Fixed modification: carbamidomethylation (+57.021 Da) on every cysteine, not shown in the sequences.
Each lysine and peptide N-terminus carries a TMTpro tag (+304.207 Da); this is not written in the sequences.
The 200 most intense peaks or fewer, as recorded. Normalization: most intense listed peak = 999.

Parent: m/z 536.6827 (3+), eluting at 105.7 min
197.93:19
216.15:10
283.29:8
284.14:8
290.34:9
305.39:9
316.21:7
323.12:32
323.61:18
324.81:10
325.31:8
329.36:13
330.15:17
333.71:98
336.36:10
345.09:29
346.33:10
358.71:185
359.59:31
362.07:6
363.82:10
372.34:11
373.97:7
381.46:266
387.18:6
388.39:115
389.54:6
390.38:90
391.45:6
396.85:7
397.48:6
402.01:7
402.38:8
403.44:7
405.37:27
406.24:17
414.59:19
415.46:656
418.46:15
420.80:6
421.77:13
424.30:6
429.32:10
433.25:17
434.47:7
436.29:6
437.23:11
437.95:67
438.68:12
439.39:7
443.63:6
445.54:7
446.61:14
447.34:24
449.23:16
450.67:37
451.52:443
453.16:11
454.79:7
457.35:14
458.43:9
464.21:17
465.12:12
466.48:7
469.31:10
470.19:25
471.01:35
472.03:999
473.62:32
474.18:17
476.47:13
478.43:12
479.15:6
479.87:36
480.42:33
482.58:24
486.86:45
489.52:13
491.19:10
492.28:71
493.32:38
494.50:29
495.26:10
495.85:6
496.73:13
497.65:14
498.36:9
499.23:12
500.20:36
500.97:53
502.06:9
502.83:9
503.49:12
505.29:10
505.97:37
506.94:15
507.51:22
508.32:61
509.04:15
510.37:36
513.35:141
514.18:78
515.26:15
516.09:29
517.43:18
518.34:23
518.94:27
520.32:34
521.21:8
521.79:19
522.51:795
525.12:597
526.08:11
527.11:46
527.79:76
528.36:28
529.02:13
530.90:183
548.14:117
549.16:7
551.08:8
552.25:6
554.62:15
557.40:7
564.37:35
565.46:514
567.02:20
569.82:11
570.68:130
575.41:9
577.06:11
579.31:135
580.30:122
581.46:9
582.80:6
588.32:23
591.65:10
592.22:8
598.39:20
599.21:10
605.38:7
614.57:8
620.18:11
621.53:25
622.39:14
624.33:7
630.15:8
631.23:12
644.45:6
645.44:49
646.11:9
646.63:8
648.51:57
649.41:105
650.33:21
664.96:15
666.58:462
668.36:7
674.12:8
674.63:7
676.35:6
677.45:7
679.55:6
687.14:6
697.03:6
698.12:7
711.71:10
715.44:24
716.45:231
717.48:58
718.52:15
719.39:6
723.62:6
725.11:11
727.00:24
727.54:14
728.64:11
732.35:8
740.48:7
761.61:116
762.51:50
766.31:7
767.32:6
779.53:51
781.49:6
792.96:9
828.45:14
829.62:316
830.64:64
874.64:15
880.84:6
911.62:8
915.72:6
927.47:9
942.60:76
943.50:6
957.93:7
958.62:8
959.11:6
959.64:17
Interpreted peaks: y1 +K 451.52, y2 +N 565.46, y3 +T 666.58, y3^2+ 333.71, y4 +L 779.53, y6^2+ +AL 482.58, b3 +IVQ 645.44, b4 +A 716.45, b4^2+ 358.71, b5 +L 829.62, b5^2+ 415.46, b6 +L 942.60, b6^2+ 472.03, b7^2+ +T 522.51, b8^2+ +N 579.31, y3-H2O 648.51, y3-NH3 649.41, y4-H2O 761.61, y4-H2O^2+ 381.46, b7-H2O^2+ 513.35, b8-H2O^2+ 570.68, y4^2+ or a1 390.38, parent-H2O^3+ 530.90, y3-NH3 isotope 650.33, b4 isotope 717.48, y4-H2O isotope 762.51, b5 isotope 830.64, b6 isotope 943.50
First choice: IVQALLTNK
Reliability: 99%
Modifications: only the fixed ones; Theoretical neutral mass: 1607.0267 Da; Intensity explained: 64%; Bond coverage: 6 of 8; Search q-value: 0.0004; From protein: NFX1-type zinc finger-containing protein 1 (Znfx1, Q8R151); Location: 625-633; Protein's organism: Mus musculus; Neutral mass: 1607.026 Da; Stretches of unproven order: I1-Q3

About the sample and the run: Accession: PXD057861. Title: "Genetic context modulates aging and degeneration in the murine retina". The sample was obtained from Mus musculus. Recorded for this sample: material: retina; mixed conditions: nine mouse strains at 4, 12 and 18 months, both sexes, plus pooled carrier channel. The peptides result from digestion with trypsin. The instrument was Orbitrap Eclipse, and the fragmentation method was CID. Low-resolution MS/MS; allow 0.5 m/z on fragment masses.